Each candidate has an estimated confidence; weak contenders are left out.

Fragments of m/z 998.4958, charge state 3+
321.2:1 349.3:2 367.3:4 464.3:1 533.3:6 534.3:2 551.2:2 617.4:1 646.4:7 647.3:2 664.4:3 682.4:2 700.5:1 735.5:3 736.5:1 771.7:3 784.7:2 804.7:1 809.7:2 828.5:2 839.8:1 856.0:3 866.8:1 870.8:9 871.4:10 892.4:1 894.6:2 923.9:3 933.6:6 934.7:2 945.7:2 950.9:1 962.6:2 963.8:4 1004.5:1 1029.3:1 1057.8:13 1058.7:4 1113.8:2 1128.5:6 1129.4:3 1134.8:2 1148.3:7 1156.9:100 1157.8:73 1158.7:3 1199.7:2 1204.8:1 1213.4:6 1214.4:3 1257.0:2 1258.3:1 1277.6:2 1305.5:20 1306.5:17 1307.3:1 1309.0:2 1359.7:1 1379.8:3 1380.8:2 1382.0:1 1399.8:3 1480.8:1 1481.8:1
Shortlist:
- EPSAPSIPTPAYQSSPAGGH(+57.02)APTPPTPAPR [35%]
- none of these [65%]
Neutral mass: 2992.466 Da
Ion assignments:
321.2 1 n/a
349.3 2 n/a
367.3 4 n/a
464.3 1 n/a
533.3 6 n/a
534.3 2 n/a
551.2 2 n/a
617.4 1 n/a
646.4 7 n/a
647.3 2 n/a
664.4 3 b7-H2O
682.4 2 n/a
700.5 1 n/a
735.5 3 y7
736.5 1 y7 13C
771.7 3 y23³⁺
784.7 2 n/a
804.7 1 n/a
809.7 2 n/a
828.5 2 n/a
839.8 1 n/a
856.0 3 n/a
866.8 1 n/a
870.8 9 y26³⁺
871.4 10 n/a
892.4 1 n/a
894.6 2 n/a
923.9 3 n/a
933.6 6 y9
934.7 2 y9 13C
945.7 2 n/a
950.9 1 n/a
962.6 2 n/a
963.8 4 n/a
1004.5 1 n/a
1029.3 1 n/a
1057.8 13 y21²⁺
1058.7 4 n/a
1113.8 2 n/a
1128.5 6 n/a
1129.4 3 n/a
1134.8 2 n/a
1148.3 7 n/a
1156.9 100 y23²⁺
1157.8 73 n/a
1158.7 3 n/a
1199.7 2 n/a
1204.8 1 n/a
1213.4 6 y24²⁺
1214.4 3 n/a
1257.0 2 y25²⁺
1258.3 1 n/a
1277.6 2 n/a
1305.5 20 y26²⁺
1306.5 17 n/a
1307.3 1 n/a
1309.0 2 n/a
1359.7 1 n/a
1379.8 3 n/a
1380.8 2 n/a
1382.0 1 n/a
1399.8 3 n/a
1480.8 1 n/a
1481.8 1 n/a

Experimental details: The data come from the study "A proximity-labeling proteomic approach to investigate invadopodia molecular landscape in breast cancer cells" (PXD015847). This sample is of Homo sapiens origin. Sample details: strain: MDA-MB-231; material: cells; extract: avidin pulldown of biotinylated proteins. The protease used was trypsin. The data come from LTQ Orbitrap Velos. Fragment m/z values are accurate only to about 0.5.